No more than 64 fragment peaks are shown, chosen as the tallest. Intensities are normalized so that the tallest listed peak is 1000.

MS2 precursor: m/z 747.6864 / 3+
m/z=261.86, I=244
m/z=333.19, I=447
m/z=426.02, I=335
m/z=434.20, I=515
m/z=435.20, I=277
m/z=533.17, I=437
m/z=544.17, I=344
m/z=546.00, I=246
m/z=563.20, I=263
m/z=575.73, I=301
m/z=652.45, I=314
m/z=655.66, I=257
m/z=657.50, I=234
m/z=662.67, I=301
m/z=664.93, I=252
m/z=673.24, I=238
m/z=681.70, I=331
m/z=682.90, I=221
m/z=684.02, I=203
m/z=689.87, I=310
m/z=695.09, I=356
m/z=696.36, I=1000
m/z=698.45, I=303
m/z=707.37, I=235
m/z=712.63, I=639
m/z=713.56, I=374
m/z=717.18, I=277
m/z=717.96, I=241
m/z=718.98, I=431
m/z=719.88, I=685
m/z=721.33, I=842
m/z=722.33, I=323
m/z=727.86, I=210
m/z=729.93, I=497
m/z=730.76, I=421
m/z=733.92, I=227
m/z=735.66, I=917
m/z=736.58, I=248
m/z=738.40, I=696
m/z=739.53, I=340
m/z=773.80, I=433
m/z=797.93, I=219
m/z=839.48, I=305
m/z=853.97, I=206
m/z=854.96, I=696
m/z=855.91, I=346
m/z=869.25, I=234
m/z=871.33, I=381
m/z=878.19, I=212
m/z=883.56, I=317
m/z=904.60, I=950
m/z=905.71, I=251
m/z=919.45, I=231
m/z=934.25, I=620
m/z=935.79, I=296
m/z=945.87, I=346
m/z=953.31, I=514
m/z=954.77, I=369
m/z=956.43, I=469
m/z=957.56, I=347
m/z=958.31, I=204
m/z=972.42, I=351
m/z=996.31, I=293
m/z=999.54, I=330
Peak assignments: y3 = 333.19; y4 = 434.20; y5 = 533.17; y6 = 696.36; y12 2+ = 689.87; b5 = 563.20; b12 2+ = 652.45; b13 2+ = 717.18; b14 2+ = 773.80; b15 2+ = 854.96; b16 2+ = 904.60
Candidate: TTSLC[Carbamidomethyl]WGGPDLDELYVTTGR
Est. probability: 0.90
Modified residues: carbamidomethylation on C5 | Chemical formula: C97H149N25O34S | Error: -2.0 ppm | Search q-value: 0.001 | Order not shown by the fragments: T1-C5, W6-G8, P9-D12, T18-R20

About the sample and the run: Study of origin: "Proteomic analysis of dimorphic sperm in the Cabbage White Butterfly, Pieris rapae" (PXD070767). Species sampled: Pieris rapae rapae. Conditions of this sample: health: wild-caught adult male. Protein cleavage by trypsin. Instrument: Orbitrap Fusion Lumos; fragmentation: CID. The fragment scans are low resolution (about ±0.5 m/z).